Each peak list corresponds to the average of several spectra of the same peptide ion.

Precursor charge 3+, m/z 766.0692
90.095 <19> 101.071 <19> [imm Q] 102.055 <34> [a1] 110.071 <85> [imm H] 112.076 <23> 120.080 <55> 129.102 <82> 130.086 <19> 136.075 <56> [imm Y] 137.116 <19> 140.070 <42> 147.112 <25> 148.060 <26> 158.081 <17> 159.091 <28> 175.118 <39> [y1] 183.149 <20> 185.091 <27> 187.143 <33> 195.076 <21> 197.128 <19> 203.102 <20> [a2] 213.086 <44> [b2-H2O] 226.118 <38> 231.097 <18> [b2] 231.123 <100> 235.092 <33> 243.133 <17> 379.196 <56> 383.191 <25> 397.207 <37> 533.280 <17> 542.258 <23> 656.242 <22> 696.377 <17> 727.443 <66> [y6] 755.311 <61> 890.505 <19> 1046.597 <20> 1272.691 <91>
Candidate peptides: {"ETLEDAVKHPEKY[Nitrosyl]PQLTIR": "about even"}

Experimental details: Sample organism: Escherichia coli. Fragmentation was carried out by HCD.